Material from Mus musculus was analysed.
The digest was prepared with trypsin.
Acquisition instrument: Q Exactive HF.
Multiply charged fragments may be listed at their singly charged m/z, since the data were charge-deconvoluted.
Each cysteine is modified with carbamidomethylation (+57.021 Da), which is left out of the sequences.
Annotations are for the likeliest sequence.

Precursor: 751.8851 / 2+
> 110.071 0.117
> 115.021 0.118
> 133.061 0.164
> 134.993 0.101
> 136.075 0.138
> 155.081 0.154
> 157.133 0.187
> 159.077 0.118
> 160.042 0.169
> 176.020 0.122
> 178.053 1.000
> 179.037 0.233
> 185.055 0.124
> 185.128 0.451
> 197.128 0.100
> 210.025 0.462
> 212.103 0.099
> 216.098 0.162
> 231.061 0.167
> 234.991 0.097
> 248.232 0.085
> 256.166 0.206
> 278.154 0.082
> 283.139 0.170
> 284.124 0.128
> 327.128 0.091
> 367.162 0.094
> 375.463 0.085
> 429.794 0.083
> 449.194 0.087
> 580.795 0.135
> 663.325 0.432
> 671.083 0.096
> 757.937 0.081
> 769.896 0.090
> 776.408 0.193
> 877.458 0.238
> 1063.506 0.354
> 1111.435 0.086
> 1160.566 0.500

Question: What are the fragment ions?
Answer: y3 = 449.194, y5 = 663.325, y6 = 776.408, y7 = 877.458, y9 = 1063.506, y10 = 1160.566, y10++ = 580.795, b2 = 185.128, b3 = 256.166, a2 = 157.133, PGE internal = 284.124

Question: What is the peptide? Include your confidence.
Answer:
1) LAASPGETITINCR - 99%

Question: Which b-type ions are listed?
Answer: b2 and b3.

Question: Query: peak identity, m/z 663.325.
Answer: m/z 663.325 is labelled y5, which refers to the last 5 residues (TINCR), charge 1+.